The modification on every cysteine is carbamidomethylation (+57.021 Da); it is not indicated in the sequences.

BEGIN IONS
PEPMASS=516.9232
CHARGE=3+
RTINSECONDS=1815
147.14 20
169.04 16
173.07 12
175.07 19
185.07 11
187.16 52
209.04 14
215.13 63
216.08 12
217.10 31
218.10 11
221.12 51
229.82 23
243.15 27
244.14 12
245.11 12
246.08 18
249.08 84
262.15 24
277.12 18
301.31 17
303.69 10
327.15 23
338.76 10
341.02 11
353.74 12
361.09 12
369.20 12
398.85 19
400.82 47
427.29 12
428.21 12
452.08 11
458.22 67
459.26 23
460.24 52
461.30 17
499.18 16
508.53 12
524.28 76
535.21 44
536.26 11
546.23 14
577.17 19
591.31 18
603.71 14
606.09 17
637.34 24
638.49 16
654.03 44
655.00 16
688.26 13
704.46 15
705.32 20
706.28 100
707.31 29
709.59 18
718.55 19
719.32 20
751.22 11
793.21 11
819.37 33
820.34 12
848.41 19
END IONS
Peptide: LETDNKELACEVK 0.99
Calculated monoisotopic mass: 1547.7501 Da; Precursor error: -1.5 ppm; Intensity explained: 19%; Cleavages seen: 8 of 12; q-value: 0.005; From protein: Myosin-10 (MYH10, P35580); Measured neutral mass: 1547.748 Da
Identified fragments: 215.13 = a2 | 654.03 = y11++ | 535.21 = y4 | 243.15 = b2 | 147.14 = y1 | 719.32 = y6 | 718.55 = y12++ | 848.41 = y7 | 246.08 = y2 | 536.26 = y4 iso1 | 303.69 = y5++

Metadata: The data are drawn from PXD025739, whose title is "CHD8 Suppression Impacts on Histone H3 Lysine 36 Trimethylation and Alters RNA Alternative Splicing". The sample was obtained from Homo sapiens. Recorded for this sample: strain: iPSC-derived neural progenitor line GM8330-8; material: nuclear fraction; treatment: CHD8 immunoprecipitation (antibody NB100-60417, N-terminal); extract: co-immunoprecipitate, in-gel trypsin digest. The peptides result from digestion with trypsin. Spectra from Orbitrap Fusion, fragmentation method HCD. Low-resolution MS/MS; allow 0.5 m/z on fragment masses.